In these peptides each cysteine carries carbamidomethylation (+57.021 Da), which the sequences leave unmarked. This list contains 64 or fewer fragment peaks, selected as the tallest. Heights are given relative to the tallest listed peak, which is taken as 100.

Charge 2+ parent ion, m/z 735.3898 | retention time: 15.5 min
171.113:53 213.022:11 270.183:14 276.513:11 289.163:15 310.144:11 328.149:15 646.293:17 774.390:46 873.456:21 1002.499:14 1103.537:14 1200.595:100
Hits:
1. IGVPTEVKNNENR | secure
PTMs: none
Chemical formula: C61H104N20O22
Intensity explained: 90%
Backbone bonds with an ion: 8 of 12
Order not shown by the fragments: I1-G2, N9-E11, N12-R13
Identified fragments:
171.113 53 b_2
213.022 11 ?
270.183 14 b_3
276.513 11 ?
289.163 15 y_2
310.144 11 ?
328.149 15 PTE internal
646.293 17 y_5
774.390 46 y_6
873.456 21 y_7
1002.499 14 y_8
1103.537 14 y_9
1200.595 100 y_10

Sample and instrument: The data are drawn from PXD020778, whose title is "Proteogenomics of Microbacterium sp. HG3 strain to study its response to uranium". Species: Microbacterium sp. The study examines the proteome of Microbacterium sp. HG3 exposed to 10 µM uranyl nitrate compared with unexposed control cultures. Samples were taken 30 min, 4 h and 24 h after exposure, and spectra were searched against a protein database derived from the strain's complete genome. Recorded for this sample: strain: HG3. Proteins were subjected to digestion with trypsin. The instrument in this experiment was Q Exactive HF.